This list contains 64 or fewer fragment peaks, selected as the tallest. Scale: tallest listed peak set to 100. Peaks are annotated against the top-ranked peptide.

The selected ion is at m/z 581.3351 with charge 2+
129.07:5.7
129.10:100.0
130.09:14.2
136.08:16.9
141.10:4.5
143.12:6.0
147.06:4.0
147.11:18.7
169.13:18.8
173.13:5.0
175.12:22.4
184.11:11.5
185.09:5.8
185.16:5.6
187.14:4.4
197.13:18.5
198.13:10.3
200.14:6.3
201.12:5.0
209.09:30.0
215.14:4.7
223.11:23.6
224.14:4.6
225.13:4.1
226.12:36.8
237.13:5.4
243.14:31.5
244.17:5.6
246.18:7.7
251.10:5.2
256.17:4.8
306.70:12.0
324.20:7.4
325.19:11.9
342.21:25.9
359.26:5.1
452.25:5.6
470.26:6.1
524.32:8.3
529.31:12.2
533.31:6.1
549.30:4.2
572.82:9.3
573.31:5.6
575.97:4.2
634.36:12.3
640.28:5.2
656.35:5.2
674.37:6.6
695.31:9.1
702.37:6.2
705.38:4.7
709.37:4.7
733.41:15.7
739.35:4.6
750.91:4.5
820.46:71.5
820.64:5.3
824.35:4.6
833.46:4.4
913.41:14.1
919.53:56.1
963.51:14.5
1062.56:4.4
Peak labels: 147.11 [y1 +K], 246.18 [y2 +V], 359.26 [y3 +L], 533.31 [y4 +C[Propionamide]], 634.36 [y5 +T], 820.46 [y7 +SV], 919.53 [y8 +V], 524.32 [y9(2+) +K], 243.14 [b2 +NK], 342.21 [b3 +V], 129.10 [y1-H2O], 130.09 [y1-NH3], 225.13 [b2-H2O], 226.12 [b2-NH3], 324.20 [b3-H2O], 325.19 [b3-NH3], 572.82 [precursor-NH3(2+)]
Likeliest peptide: NKVSVTC[Propionamide]LVK (99%)
PTMs: propionamide on C7; Molecular formula: C50H92N14O15S; Theoretical neutral mass: 1160.6587 Da; Explained intensity: 52%; Backbone bonds with an ion: 8 of 9; Neutral mass: 1160.656 Da; Residues whose order the peaks leave open: S4-V5

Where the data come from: Digestion: trypsin. Tandem mass spectra were obtained on Orbitrap Exploris 240 by means of HCD fragmentation.